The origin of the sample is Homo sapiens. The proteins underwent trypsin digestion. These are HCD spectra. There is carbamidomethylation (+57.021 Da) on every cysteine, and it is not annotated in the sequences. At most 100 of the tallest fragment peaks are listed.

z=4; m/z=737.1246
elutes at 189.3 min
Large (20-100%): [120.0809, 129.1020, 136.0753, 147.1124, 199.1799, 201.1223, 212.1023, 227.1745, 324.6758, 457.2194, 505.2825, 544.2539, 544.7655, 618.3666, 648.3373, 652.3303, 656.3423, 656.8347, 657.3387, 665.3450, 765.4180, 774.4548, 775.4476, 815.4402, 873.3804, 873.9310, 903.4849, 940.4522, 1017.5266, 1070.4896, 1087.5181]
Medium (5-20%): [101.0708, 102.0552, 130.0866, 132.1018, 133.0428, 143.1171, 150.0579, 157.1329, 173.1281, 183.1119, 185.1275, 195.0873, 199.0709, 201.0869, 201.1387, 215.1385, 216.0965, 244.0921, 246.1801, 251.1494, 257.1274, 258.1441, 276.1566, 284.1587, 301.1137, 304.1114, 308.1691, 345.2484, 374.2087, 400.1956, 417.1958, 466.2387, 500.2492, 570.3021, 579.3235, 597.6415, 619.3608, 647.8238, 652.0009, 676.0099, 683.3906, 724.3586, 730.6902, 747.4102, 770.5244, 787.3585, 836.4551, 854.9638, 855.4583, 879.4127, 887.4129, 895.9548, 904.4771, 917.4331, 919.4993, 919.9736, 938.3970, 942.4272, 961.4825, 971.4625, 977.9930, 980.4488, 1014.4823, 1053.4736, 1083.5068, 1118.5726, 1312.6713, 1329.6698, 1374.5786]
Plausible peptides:
1) ILQGNENGNFIISTDPNTNEGVLCVVK [0.99]
Modified residues: only the fixed ones | Formula: C126H205N35O44S | Error: +3.1 ppm | Matched intensity: 55% | Cleavages seen: 13 of 26 | Source protein: Desmocollin-1 (DSC1, Q08554) | Observed mass: 2944.469 Da | Order not fixed by the main ion series: Q3-N9, I11-D15, P16-N17, G21-V22
Annotated peaks: immonium F (120.0809) | y(12)++ (665.3450) | y(7) (774.4548) | b(10) (1087.5181) | y(5) (618.3666) | y(12)-NH3++ isotope (657.3387) | a(2) (199.1799) | y(1) (147.1124) | y(12)-NH3++ (656.8347) | PN internal (212.1023) | y(12)-H2O++ (656.3423) | b(9) (940.4522) | y(4) (505.2825) | IS internal (201.1223) | y(8) (903.4849) | b(2) (227.1745) | y(9) (1017.5266) | b(10)-NH3 (1070.4896) | y(1)-H2O (129.1020) | y(12) (1329.6698) | y(2) (246.1801) | y(1)-NH3 (130.0866) | immonium Q (101.0708) | immonium E (102.0552) | y(3)++ (173.1281) | NT internal (216.0965) | immonium C(cam) (133.0428) | y(12)-NH3 (1312.6713) | ISTD internal (417.1958) | y(10) (1118.5726) | STD internal (304.1114) | y(3) (345.2484) | IS-H2O internal (183.1119) | NE internal (244.0921) | GNE internal (301.1137)